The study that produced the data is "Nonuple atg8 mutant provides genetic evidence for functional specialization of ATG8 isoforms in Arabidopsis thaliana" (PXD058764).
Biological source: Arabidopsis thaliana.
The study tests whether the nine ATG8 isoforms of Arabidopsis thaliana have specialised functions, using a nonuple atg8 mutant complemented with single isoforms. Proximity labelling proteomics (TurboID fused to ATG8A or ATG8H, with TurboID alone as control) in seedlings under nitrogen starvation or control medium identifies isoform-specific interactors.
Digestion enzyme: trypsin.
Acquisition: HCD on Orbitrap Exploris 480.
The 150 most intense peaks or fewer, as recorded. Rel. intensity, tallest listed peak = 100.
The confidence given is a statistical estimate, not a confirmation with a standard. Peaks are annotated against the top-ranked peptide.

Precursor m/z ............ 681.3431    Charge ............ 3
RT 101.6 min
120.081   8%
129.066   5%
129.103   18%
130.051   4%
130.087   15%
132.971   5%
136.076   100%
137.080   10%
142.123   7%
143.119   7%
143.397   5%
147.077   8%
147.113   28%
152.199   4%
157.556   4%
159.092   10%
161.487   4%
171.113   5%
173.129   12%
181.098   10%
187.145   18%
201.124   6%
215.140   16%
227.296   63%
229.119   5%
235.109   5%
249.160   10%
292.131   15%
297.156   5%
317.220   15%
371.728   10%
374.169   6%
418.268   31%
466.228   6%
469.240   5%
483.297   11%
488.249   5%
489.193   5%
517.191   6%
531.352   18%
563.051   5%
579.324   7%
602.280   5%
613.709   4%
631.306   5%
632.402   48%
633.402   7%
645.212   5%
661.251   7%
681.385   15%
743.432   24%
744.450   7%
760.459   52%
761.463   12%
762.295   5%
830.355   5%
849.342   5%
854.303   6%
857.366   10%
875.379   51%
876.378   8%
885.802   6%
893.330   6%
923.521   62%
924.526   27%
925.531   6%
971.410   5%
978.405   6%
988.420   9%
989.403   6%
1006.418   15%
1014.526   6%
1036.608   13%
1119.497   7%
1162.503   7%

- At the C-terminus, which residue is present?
  Lysine, written K.

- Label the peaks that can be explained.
  129.103 -> y1-H2O, 130.087 -> y1-NH3, 136.076 -> Imm-Y, 137.080 -> Imm-Y iso1, 143.119 -> internal GL-CO, 147.113 -> y1, 171.113 -> internal GL, 187.145 -> a2, 201.124 -> y4-NH3^2+, 215.140 -> b2, 292.131 -> internal YQ, 317.220 -> y3, 371.728 -> y7-H2O^2+, 374.169 -> internal TSGQ, 418.268 -> y4, 469.240 -> b5-H2O, 531.352 -> y5, 602.280 -> b6, 632.402 -> y6, 633.402 -> y6 iso1, 743.432 -> y7-NH3, 760.459 -> y7, 761.463 -> y7 iso1, 857.366 -> b9-H2O, 875.379 -> b9, 876.378 -> b9 iso1, 923.521 -> y8, 924.526 -> y8 iso1, 925.531 -> y8 iso2, 1006.418 -> b10, 1036.608 -> y9, 1119.497 -> b11

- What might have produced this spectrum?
  ITSGQDTGDMLYQTITGLK
Probability correct: 99%
Alternative assignments: n/a

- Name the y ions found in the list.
  y1, y3, y4, y5, y6, y7, y8 and y9.